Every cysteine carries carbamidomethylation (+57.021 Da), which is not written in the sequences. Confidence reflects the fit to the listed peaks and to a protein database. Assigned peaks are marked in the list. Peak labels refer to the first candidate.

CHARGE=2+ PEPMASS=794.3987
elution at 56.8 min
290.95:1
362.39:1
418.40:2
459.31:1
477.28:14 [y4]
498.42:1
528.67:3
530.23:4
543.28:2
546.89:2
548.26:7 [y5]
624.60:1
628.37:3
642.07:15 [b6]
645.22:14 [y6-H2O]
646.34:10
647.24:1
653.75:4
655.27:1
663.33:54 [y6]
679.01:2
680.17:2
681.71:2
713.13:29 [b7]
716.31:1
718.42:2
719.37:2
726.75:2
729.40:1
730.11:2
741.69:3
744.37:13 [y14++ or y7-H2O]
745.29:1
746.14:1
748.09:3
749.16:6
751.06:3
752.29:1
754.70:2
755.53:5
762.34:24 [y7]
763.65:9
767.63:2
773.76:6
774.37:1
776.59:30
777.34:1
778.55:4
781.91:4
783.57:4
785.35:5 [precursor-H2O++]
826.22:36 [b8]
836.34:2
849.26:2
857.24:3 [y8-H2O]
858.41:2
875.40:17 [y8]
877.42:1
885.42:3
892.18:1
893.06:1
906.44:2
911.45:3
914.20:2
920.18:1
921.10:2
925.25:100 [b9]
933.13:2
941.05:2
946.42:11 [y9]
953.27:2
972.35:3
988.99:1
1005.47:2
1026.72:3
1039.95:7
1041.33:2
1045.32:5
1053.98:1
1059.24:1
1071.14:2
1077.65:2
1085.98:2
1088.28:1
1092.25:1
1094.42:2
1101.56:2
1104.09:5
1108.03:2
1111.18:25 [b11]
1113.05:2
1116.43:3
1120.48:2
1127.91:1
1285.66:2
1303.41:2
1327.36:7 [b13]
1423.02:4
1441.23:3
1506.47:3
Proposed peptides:
  (+43.01)-GLADELALVDADTNK (prob. 0.90)
Mods: carbamylation on the N-terminus; Explained intensity: 61%; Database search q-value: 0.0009; Measured neutral mass: 1586.783 Da

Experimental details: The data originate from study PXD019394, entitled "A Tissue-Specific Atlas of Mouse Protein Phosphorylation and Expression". Taxonomy: Mus musculus. Conditions of this sample: run type: fraction series; material: testis; extract: phosphopeptides, SCX-IMAC enrichment; fraction: 2. Proteolysis was carried out with trypsin. Run on LTQ Orbitrap, fragmented with CID. Expect fragment mass errors of up to 0.5 m/z.